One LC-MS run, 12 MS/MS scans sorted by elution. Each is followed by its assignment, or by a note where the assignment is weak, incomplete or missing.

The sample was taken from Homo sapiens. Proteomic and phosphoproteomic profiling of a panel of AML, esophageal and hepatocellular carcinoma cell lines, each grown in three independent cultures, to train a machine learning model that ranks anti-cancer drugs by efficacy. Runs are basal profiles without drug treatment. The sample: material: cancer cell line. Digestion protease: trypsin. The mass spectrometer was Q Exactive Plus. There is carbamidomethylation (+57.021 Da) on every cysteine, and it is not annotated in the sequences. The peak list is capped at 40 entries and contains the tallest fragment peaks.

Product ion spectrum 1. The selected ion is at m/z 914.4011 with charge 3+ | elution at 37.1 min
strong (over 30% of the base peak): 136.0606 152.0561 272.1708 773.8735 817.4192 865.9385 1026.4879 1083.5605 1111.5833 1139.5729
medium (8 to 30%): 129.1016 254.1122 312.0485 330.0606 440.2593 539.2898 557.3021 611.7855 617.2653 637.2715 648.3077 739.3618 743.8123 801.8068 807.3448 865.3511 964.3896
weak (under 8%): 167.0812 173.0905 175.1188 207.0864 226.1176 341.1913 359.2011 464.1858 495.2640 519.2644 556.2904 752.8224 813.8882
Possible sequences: {"ATASPRPSSGNIPSSPTAS[+79.9663]GGGS[+79.9663]PTSPR": 0.60, "ATASPRPSSGNIPSSPTASGGGS[+79.9663]PTS[+79.9663]PR": 0.10, "ATASPRPSSGNIPSSPTAS[+79.9663]GGGSPTS[+79.9663]PR": 0.05}
These differ only in where the modification sits.
Fragment annotation, assuming the first: 173.0905 = b2+, 175.1188 = y1+, 226.1176 = b3-H2O+, 272.1708 = y2+, 341.1913 = b7++, 359.2011 = y3+, 539.2898 = y5-H2O+, 557.3021 = y5+, 617.2653 = y13-H3PO4++, 752.8224 = y16-H3PO4++, 801.8068 = y16++, 964.3896 = y10-H3PO4+, 1026.4879 = b11+, 1111.5833 = a12+, 1139.5729 = b12+

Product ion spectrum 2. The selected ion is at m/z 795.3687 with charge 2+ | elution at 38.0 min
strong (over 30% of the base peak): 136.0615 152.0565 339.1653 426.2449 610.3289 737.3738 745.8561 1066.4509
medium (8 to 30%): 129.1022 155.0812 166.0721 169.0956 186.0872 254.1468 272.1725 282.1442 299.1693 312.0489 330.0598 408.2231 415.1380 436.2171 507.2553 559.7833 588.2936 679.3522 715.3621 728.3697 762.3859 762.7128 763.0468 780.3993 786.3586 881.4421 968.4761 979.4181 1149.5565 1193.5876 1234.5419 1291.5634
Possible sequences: {"QGLGPASTTS[+79.9663]PSPGPR": 0.98}
Fragment annotation: 155.0812 = int GP, 169.0956 = int PA, 186.0872 = b2+, 272.1725 = y2+, 282.1442 = b3-NH3+, 299.1693 = b3+, 339.1653 = b4-NH3+, 426.2449 = y4+, 436.2171 = b5-NH3+, 507.2553 = b6-NH3+, 610.3289 = y6+, 679.3522 = y7-H3PO4+, 780.3993 = y8-H3PO4+, 786.3586 = p-H2O++, 881.4421 = y9-H3PO4+, 968.4761 = y10-H3PO4+, 979.4181 = y9+, 1066.4509 = y10+, 1193.5876 = y13-H3PO4+, 1234.5419 = y12+, 1291.5634 = y13+

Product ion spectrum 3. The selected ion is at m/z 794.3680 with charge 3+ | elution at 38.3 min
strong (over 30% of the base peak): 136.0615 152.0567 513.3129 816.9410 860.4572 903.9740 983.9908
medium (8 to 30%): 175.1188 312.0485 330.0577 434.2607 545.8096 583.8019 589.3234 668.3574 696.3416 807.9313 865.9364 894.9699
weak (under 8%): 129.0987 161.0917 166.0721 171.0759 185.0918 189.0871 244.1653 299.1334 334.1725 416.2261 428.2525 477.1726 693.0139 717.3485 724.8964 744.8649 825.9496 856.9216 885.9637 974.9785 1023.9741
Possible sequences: {"TSQCSSPSLSASPGS[+79.9663]PTRPQIR": 0.90, "TSQCSSPSLSAS[+79.9663]PGSPTRPQIR": 0.05}
These differ only in where the modification sits.
Fragment annotation, assuming the first: 161.0917 = a2+, 171.0759 = b2-H2O+, 175.1188 = y1+, 185.0918 = int SP, 189.0871 = b2+, 299.1334 = b3-H2O+, 434.2607 = y7++, 477.1726 = b4+, 513.3129 = y4+, 545.8096 = y10-H3PO4++, 589.3234 = y11-H3PO4++, 668.3574 = y13-H3PO4++, 717.3485 = y13++, 724.8964 = y14-H3PO4++, 816.9410 = y16-H3PO4++, 856.9216 = y16-H2O++, 860.4572 = y17-H3PO4++, 865.9364 = y16++, 903.9740 = y18-H3PO4++, 983.9908 = y19-H3PO4++, 1023.9741 = y19-H2O++

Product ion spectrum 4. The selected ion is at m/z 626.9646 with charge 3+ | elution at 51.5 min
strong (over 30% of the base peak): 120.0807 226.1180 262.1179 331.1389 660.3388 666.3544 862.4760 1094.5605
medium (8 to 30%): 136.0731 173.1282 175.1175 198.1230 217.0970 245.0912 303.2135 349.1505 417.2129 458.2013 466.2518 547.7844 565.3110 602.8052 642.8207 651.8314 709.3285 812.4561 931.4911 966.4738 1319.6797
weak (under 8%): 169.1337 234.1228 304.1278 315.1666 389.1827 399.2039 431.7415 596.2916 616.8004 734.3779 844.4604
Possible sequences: {"FNSLPQYS[+79.9663]PVTFDRK": 0.99}
Fragment annotation: 120.0807 = F immonium, 136.0731 = Y immonium, 198.1230 = int PQ-CO, 226.1180 = int PQ, 234.1228 = a2+, 245.0912 = b2-NH3+, 262.1179 = b2+, 303.2135 = y2+, 315.1666 = int NSL, 331.1389 = b3-H2O+, 349.1505 = b3+, 389.1827 = int PQY, 431.7415 = y7++, 466.2518 = y8-H3PO4++, 547.7844 = y9-H3PO4++, 565.3110 = y4+, 660.3388 = y11-H3PO4++, 666.3544 = y5+, 709.3285 = y11++, 844.4604 = y7-H2O+, 862.4760 = y7+, 931.4911 = y8-H3PO4+, 1094.5605 = y9-H3PO4+, 1319.6797 = y11-H3PO4+

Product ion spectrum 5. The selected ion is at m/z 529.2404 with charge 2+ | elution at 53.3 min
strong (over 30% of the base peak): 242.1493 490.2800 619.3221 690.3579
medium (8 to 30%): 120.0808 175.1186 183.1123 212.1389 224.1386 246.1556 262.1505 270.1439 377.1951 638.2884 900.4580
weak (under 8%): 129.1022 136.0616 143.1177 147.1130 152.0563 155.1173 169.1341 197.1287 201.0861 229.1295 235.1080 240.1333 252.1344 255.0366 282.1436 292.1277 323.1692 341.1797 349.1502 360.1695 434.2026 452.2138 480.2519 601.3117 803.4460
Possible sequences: {"SS[+79.9663]LAELMAR": 0.65, "S[+79.9663]SLAELMAR": 0.30}
These differ only in where the modification sits.
Fragment annotation, assuming the first: 175.1186 = y1+, 201.0861 = int AE, 229.1295 = y2-NH3+, 246.1556 = y2+, 255.0366 = b2+, 270.1439 = b3-H3PO4+, 341.1797 = b4-H3PO4+, 360.1695 = y3-NH3+, 377.1951 = y3+, 480.2519 = p-H3PO4++, 490.2800 = y4+, 601.3117 = y5-H2O+, 619.3221 = y5+, 690.3579 = y6+, 803.4460 = y7+

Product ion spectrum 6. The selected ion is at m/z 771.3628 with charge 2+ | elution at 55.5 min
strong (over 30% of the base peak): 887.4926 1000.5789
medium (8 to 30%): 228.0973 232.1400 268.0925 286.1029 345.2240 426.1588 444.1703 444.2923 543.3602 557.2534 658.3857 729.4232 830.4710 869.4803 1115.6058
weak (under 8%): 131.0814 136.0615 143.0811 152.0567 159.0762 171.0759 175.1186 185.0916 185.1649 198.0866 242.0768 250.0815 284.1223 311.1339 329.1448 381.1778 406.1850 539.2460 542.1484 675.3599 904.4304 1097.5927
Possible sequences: {"SAS[+79.9663]TDLGTADVVLGR": 0.95}
Fragment annotation: 131.0814 = a2+, 159.0762 = b2+, 175.1186 = y1+, 228.0973 = b3-H3PO4+, 232.1400 = y2+, 329.1448 = b4-H3PO4+, 345.2240 = y3+, 444.1703 = b5-H3PO4+, 444.2923 = y4+, 542.1484 = b5+, 543.3602 = y5+, 557.2534 = b6-H3PO4+, 658.3857 = y6+, 729.4232 = y7+, 830.4710 = y8+, 869.4803 = y9-H2O+, 887.4926 = y9+, 1000.5789 = y10+, 1097.5927 = y11-H2O+, 1115.6058 = y11+

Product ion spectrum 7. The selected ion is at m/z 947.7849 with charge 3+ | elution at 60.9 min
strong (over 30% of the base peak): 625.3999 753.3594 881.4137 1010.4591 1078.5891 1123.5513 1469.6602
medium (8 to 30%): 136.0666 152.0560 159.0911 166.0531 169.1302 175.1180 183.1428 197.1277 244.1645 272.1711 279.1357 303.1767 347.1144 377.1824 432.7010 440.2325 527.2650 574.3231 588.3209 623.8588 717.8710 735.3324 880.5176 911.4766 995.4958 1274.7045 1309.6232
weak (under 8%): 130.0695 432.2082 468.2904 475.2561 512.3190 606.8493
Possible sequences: {"RLELLPSAES[+79.9663]PVCWLEQPESHQR": 0.98}
Fragment annotation: 159.0911 = W immonium, 175.1180 = y1+, 197.1277 = int PV, 303.1767 = y2+, 347.1144 = int CW, 377.1824 = y6++, 432.2082 = y7-H2O++, 432.7010 = y7-NH3++, 440.2325 = y3+, 512.3190 = b4+, 527.2650 = y4+, 588.3209 = b11-H3PO4++, 625.3999 = b5+, 717.8710 = b13-H3PO4++, 735.3324 = y11++, 753.3594 = y6+, 880.5176 = b8+, 881.4137 = y7+, 1010.4591 = y8+, 1078.5891 = b10-H3PO4+, 1123.5513 = y9+, 1274.7045 = b12-H3PO4+, 1309.6232 = y10+, 1469.6602 = y11+

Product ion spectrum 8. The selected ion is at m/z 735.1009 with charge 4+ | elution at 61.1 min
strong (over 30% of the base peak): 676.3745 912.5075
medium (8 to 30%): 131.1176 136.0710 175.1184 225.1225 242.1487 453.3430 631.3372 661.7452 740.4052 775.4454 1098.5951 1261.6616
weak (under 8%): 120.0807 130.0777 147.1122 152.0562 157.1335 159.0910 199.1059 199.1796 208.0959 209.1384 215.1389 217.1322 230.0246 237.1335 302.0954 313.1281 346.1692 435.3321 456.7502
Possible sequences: {"LQPFHS[+79.9663]TELEDDAIYSVHVPAGLYR": 0.55, "LQPFHST[+79.9663]ELEDDAIYSVHVPAGLYR": 0.30}
These differ only in where the modification sits.
Fragment annotation, assuming the first: 120.0807 = F immonium, 175.1184 = y1+, 209.1384 = int VH-CO, 225.1225 = b2-NH3+, 237.1335 = int VH, 242.1487 = b2+, 302.0954 = int DDA, 456.7502 = y8++, 631.3372 = y11++, 676.3745 = y6+, 775.4454 = y7+, 912.5075 = y8+, 1098.5951 = y10+, 1261.6616 = y11+

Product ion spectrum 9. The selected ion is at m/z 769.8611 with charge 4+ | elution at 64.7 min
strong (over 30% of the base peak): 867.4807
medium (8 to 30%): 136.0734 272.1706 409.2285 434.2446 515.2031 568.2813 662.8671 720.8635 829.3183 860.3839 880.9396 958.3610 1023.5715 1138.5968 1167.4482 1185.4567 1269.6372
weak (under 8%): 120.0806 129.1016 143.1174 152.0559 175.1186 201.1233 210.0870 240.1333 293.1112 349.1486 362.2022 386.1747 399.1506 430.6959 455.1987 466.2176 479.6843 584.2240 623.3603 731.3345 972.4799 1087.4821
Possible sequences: {"RNDS[+79.9663]IYEASSLYGISAMDGVPFTLHPR": 0.99}
Fragment annotation: 120.0806 = F immonium, 136.0734 = Y immonium, 175.1186 = y1+, 201.1233 = int SL, 272.1706 = y2+, 293.1112 = int YE, 386.1747 = b3+, 409.2285 = y3+, 430.6959 = b7-H3PO4++, 434.2446 = y7++, 455.1987 = b4-H3PO4+, 466.2176 = b8-H3PO4++, 479.6843 = b7++, 515.2031 = b8++, 568.2813 = b5-H3PO4+, 623.3603 = y5+, 829.3183 = b6+, 860.3839 = b7-H3PO4+, 867.4807 = y7+, 880.9396 = y16++, 958.3610 = b7+, 972.4799 = y18-NH3++, 1023.5715 = y9+, 1138.5968 = y10+, 1185.4567 = b10-H2O+, 1269.6372 = y11+

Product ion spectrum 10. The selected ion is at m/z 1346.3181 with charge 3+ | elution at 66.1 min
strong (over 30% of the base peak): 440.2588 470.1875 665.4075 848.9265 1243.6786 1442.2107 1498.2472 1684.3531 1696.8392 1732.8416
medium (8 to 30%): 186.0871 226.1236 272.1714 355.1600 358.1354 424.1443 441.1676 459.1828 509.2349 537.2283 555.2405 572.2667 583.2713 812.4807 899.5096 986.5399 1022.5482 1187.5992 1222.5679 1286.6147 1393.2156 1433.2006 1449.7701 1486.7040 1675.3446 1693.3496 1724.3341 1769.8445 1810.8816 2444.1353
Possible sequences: {"NAGDTLPQEDLPLTKPEMFENPLY[+79.9663]GSLSSFPKPAPR": 0.80, "NAGDTLPQEDLPLTKPEMFENPLYGS[+79.9663]LSSFPKPAPR": 0.10}
These differ only in where the modification sits.
Fragment annotation, assuming the first: 186.0871 = b2+, 272.1714 = y2+, 355.1600 = int PQE, 358.1354 = b4+, 440.2588 = y4+, 441.1676 = b5-H2O+, 459.1828 = b5+, 470.1875 = int PQED, 555.2405 = b6-NH3+, 572.2667 = b6+, 583.2713 = int PQEDL, 665.4075 = y6+, 812.4807 = y7+, 848.9265 = y15++, 899.5096 = y8+, 986.5399 = y9+, 1222.5679 = y21++, 1243.6786 = y12+, 1286.6147 = y22++, 1433.2006 = y25-H2O++, 1442.2107 = y25++, 1486.7040 = y13+, 1696.8392 = y15+, 1724.3341 = y30-H2O++, 1810.8816 = y16+, 2444.1353 = y21+

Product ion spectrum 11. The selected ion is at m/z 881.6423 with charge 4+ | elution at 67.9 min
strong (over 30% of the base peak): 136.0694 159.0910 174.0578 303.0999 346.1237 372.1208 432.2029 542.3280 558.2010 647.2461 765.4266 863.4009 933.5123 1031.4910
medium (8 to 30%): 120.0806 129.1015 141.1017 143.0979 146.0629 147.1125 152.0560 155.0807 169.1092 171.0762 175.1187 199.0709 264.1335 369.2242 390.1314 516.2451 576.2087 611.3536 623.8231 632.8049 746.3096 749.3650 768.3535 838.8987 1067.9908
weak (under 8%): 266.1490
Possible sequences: {"[+42.0106]-MESWAVSHPLNTVTEDMYTNGSPAPGS[+79.9663]PAQVK": 0.90}
Fragment annotation: 129.1015 = y1-H2O+, 146.0629 = a1+, 147.1125 = y1+, 155.0807 = int PG, 159.0910 = W immonium, 174.0578 = b1+, 266.1490 = int PAP, 303.0999 = b2+, 346.1237 = int TED, 372.1208 = b3-H2O+, 390.1314 = b3+, 432.2029 = y8++, 516.2451 = y10++, 542.3280 = y5+, 558.2010 = b4-H2O+, 576.2087 = b4+, 611.3536 = y6-H3PO4+, 647.2461 = b5+, 746.3096 = b6+, 765.4266 = y8-H3PO4+, 863.4009 = y8+, 933.5123 = y10-H3PO4+, 1031.4910 = y10+

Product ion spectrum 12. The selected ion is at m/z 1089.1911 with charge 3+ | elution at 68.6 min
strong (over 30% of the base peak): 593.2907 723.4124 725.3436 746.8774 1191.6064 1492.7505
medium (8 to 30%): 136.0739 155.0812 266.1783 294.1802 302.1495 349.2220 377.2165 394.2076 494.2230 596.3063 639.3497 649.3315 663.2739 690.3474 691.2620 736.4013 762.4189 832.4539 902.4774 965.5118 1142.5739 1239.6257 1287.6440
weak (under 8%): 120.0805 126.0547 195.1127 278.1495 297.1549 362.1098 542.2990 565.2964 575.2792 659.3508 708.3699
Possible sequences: {"SET[+79.9663]PPVPPPPPYLASYPGFPENGAPGPPISR": 0.50, "S[+79.9663]ETPPVPPPPPYLASYPGFPENGAPGPPISR": 0.40}
These differ only in where the modification sits.
Fragment annotation, assuming the first: 120.0805 = F immonium, 136.0739 = Y immonium, 155.0812 = int PG, 195.1127 = int PP, 294.1802 = int PPV, 302.1495 = int PGF, 494.2230 = b5-H3PO4+, 542.2990 = int PPYLA, 593.2907 = b6-H3PO4+, 596.3063 = y12++, 639.3497 = int PPPYLA, 649.3315 = int PPPPPY, 663.2739 = a6+, 690.3474 = b7-H3PO4+, 691.2620 = b6+, 723.4124 = y7+, 746.8774 = y15++, 965.5118 = y10+, 1142.5739 = y22++, 1191.6064 = y12+, 1239.6257 = y24++, 1492.7505 = y15+